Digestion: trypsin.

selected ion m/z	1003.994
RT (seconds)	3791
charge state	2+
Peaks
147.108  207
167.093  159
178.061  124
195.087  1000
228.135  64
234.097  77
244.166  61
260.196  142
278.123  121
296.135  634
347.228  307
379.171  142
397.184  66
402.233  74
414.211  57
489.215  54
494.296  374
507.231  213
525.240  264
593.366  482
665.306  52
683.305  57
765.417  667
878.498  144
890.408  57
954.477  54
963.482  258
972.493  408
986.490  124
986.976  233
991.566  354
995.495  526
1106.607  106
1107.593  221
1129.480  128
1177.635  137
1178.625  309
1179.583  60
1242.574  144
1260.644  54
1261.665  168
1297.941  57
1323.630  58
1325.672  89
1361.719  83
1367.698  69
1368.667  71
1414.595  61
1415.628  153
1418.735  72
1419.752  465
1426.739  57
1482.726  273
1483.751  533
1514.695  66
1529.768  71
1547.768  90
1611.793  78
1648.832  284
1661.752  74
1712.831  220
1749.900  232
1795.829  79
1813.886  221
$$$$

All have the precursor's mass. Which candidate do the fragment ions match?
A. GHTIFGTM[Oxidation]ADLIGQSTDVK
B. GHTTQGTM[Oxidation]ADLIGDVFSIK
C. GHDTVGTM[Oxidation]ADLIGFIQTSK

GHTTQGTM[Oxidation]ADLIGDVFSIK, option B. Matched ions (b and y): 2 for A, 17 for B and 1 for C.

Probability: 0.99
Fragment annotation: 260.196 -> y2; 347.228 -> y3; 494.296 -> y4; 593.366 -> y5; 765.417 -> y7; 878.498 -> y8; 991.566 -> y9; 1106.607 -> y10; 1177.635 -> y11; 1482.726 -> y14; 195.087 -> b2; 296.135 -> b3; 397.184 -> b4; 525.240 -> b5; 683.305 -> b7; 1129.480 -> b11; 1242.574 -> b12; 1361.719 -> y13-CH4SO; 278.123 -> b3-H2O; 379.171 -> b4-H2O; 507.231 -> b5-H2O; 665.306 -> b7-H2O; 167.093 -> a2; 995.495 -> prec-NH3(2+)